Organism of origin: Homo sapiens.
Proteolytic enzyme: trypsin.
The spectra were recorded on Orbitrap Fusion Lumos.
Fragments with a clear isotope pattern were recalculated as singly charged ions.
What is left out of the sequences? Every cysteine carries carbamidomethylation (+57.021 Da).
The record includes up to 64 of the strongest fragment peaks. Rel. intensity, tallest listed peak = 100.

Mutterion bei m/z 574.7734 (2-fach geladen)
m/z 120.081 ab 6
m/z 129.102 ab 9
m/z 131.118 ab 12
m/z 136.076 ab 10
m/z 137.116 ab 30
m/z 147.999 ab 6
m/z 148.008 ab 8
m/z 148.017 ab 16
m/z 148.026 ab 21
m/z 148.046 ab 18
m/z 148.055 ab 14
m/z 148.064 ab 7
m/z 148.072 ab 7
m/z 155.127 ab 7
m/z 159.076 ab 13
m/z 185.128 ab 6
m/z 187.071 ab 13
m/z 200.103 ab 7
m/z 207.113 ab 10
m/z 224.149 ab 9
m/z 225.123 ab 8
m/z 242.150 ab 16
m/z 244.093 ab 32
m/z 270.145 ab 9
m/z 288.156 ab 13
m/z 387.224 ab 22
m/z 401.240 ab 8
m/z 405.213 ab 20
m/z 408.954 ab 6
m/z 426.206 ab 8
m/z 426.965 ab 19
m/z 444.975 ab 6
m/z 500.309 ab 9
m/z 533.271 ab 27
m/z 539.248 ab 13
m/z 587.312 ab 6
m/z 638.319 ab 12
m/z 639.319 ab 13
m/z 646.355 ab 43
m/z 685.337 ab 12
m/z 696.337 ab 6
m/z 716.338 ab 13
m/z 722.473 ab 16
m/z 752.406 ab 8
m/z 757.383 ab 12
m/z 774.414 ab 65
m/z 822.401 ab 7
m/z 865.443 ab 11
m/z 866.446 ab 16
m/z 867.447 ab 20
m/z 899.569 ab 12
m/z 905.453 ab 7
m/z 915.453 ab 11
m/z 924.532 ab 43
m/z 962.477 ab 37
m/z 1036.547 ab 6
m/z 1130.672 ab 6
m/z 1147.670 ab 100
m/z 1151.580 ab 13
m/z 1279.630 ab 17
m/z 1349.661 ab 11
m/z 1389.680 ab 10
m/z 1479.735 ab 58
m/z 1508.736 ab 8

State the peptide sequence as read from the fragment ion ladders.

The precursor's neutral mass is 1147.532 Da, given m/z 574.7734 and charge 2+.

y series from the C-terminal end, starting value H2O + H+ (19.018):
y1 185.128: +166.110 = R(+10.01)
y3 405.213: +220.085 = a gap, perhaps G + Y
y4 533.271: +128.058 = Q
y5 646.355: +113.084 = L/I
y6 774.414: +128.059 = Q
y7 905.453: +131.039 = M
y8 962.477: +57.024 = G
From the final y ion to the full peptide (MH+): 186.06 = a gap, perhaps W, or A + D, or E + G

Series: b; read from: N-terminus; start: a proton (1.007):
b? 187.071: +186.064 = a gap, perhaps W, or A + D, or E + G
b? 244.093: +57.022 = G

From these steps alone: (186.064 Da)GMQLQ(220.085 Da)R(+10). Read L as L or I.

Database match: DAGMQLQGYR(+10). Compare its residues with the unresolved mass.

186.064 = DA (calculated 186.064)
220.085 = GY (calculated 220.085)
Total: 1147.532 Da calculated, 1147.532 Da from the precursor.

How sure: 98%
Fragment ions: {"Y immonium": 136.076, "a2": 159.076, "y1": 185.128, "b2": 187.071, "b3": 244.093, "y3": 405.213, "y4": 533.271, "y5": 646.355, "y6-NH3": 757.383, "y6": 774.414, "y7": 905.453, "y8": 962.477}